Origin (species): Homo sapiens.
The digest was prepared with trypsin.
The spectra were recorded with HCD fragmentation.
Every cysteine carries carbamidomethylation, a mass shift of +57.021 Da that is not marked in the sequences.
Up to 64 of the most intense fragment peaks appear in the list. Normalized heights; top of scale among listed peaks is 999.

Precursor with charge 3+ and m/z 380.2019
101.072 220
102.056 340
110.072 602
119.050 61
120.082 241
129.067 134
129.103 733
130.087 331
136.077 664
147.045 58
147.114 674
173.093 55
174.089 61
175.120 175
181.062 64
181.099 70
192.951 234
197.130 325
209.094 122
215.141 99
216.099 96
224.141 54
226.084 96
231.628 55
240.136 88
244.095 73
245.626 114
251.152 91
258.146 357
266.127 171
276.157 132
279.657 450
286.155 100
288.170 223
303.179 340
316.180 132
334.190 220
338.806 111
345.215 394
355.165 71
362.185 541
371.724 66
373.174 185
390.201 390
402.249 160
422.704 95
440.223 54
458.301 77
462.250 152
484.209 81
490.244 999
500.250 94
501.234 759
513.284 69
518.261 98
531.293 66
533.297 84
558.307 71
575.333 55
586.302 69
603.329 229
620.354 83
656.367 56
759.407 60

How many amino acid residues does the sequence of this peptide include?
A total of 9 residues.

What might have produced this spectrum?
ELHQLQNEK
Confidence: almost certain, 99%

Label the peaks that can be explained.
b4-H2O+ at 490.244 | y4-NH3+ at 501.234 | y1-H2O+ at 129.103 | y1+ at 147.114 | imm. H at 110.072 | b3-H2O+ at 362.185 | y3+ at 390.201 | y2-H2O+ at 258.146 | a1+ at 102.056 | y1-NH3+ at 130.087 | b5-H2O+ at 603.329 | imm. Q at 101.072 | y3-NH3+ at 373.174 | int. HQ at 266.127 | y2+ at 276.157 | y5++ at 316.180 | b4-H2O++ at 245.626 | a2+ at 215.141 | y4+ at 518.261 | int. NE-CO at 216.099 | int. NE-H2O at 226.084 | y4-H2O+ at 500.250 | int. LH at 251.152 | int. NE at 244.095 | y6+ at 759.407 | y7-NH3++ at 440.223

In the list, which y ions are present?
y1, y2, y3, y4, y5 and y6.

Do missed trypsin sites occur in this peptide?
No, none.